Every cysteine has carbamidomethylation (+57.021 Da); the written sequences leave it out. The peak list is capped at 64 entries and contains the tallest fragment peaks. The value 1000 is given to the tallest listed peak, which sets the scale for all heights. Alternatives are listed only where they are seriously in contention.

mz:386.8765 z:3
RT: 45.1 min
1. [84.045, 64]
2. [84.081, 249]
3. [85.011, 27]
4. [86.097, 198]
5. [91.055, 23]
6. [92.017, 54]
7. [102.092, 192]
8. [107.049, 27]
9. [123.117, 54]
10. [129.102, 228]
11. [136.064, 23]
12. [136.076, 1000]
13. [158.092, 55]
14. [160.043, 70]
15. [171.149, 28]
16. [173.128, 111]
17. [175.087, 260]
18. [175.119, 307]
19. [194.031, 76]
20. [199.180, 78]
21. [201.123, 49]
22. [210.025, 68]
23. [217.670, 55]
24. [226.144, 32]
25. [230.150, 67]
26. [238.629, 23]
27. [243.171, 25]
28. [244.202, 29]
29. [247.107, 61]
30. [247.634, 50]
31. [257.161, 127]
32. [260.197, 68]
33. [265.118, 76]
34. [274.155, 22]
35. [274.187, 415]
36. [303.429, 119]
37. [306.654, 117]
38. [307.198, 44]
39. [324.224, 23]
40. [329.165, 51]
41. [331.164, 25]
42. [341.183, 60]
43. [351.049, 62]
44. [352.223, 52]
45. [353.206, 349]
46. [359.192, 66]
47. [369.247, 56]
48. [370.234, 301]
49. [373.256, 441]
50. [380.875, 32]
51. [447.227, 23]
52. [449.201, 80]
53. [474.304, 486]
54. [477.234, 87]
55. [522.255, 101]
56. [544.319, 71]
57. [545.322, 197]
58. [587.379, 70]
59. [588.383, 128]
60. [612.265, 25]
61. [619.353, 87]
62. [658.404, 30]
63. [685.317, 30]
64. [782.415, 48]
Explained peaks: y1 = 175.119 | y2 = 274.187 | y3 = 373.256 | y4 = 474.304 | b2 = 230.150 | b3 = 359.192 | b4 = 522.255 | b5 = 685.317 | y1-NH3 = 158.092 | y2-NH3 = 257.161 | y5-H2O = 619.353 | y6-H2O = 782.415 | b3-H2O = 341.183 | precursor-H2O 3+ = 380.875 | internal TV-CO = 173.128 | internal TV = 201.123 | internal YT-H2O = 247.107 | internal YT = 265.118 | imm(E-H2O) = 84.045 | imm(K-NH3) = 84.081 | imm(Y) = 136.076
Possible identities: {"TKEYYTVVR": "confident"}
Modified residues: none | Matched intensity: 52% | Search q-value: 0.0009 | From protein: Uncharacterized protein, isoform A (Dvir\GJ14769, B4MEJ1) | Position in protein: 1217-1225 | Neutral mass: 1157.608 Da | Order taken from the database: T1-K2

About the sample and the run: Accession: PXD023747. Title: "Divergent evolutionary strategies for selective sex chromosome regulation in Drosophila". Species of origin: Drosophila virilis. The sample was digested using trypsin. How were the spectra acquired? On Q Exactive HF, using HCD.